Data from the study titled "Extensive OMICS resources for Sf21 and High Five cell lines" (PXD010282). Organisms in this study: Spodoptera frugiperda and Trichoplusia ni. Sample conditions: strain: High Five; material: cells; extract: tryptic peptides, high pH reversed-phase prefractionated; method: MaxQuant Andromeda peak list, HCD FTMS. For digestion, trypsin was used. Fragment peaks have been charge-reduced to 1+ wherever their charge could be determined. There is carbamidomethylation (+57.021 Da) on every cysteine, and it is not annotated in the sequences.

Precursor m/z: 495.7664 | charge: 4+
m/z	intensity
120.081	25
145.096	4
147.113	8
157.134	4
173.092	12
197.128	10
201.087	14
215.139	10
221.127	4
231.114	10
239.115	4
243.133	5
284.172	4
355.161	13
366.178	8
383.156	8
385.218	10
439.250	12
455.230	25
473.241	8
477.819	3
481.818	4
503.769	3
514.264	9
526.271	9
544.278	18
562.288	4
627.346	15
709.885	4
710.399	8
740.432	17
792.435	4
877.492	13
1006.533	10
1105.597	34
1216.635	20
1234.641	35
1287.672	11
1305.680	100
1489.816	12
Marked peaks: F immonium (120.081), int TA-CO (145.096), y1 (147.113), int TA (173.092), int AE (201.087), a2 (215.139), int TH (239.115), b2 (243.133), y2 (284.172), int VEH (366.178), y3 (385.218), y7²⁺ (439.250), b4-H2O (473.241), y8²⁺ (503.769), y4 (514.264), b5-H2O (544.278), b5 (562.288), y5 (627.346), y12²⁺ (709.885), y6 (740.432), y7 (877.492), y8 (1006.533), y9 (1105.597), y10-H2O (1216.635), y10 (1234.641), y11-H2O (1287.672), y11 (1305.680), y13 (1489.816)
Proposed peptide: ELFTAIAEVEHLLETHK
How sure: 99%
Chemical formula: C90H142N22O28
Intensity explained: 81%
Cleavages seen: 14 of 16
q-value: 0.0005
Observed mass: 1979.036 Da
Order taken from the database: E1-L2, F3-T4